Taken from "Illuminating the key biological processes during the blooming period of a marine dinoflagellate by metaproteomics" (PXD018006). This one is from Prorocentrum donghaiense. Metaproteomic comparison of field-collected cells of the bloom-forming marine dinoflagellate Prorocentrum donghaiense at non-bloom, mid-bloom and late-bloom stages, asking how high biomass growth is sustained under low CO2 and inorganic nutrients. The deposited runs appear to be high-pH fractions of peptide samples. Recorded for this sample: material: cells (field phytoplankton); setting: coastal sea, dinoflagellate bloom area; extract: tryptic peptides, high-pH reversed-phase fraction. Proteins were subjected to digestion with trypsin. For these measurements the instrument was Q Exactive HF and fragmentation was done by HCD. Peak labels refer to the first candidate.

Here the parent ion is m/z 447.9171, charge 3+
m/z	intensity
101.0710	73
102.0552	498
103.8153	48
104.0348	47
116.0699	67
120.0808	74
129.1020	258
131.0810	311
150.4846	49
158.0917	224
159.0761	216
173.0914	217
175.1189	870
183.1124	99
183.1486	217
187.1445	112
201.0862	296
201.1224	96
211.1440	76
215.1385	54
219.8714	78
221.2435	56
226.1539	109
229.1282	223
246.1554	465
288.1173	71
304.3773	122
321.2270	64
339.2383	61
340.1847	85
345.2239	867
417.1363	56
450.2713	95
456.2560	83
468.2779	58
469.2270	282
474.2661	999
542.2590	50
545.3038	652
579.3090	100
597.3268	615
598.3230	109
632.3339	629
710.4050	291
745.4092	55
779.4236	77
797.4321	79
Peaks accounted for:
- imm E, 102.06
- int. SA-CO, 131.08
- y1-NH3, 158.09
- int. SA, 159.08
- int. AE-CO, 173.09
- y1, 175.12
- int. LS-H2O, 183.11
- int. PL-CO, 183.15
- int. AE, 201.09
- int. LS, 201.12
- int. PL, 211.14
- b2, 226.15
- y2-NH3, 229.13
- y2, 246.16
- int. SAE, 288.12
- b3-H2O, 321.23
- b3, 339.24
- int. PLE, 340.18
- y3, 345.22
- b4-H2O, 450.27
- y4-H2O, 456.26
- b4, 468.28
- int. PLEE, 469.23
- y4, 474.27
- y5, 545.30
- b5-H2O, 579.31
- b5, 597.33
- y11-H2O 2+, 598.32
- y6, 632.33
- b6, 710.41
- y7, 745.41
- b7-H2O, 779.42
- b7, 797.43
Match: KPLEELSAEVAR
Match probability: 99%
Modifications: none
Chemical formula: C58H100N16O20
Precursor mass error: -0.4 ppm
Explained intensity: 89%
Bond coverage: 10 of 11
Measured neutral mass: 1340.729 Da
Order not shown by the fragments: K1-P2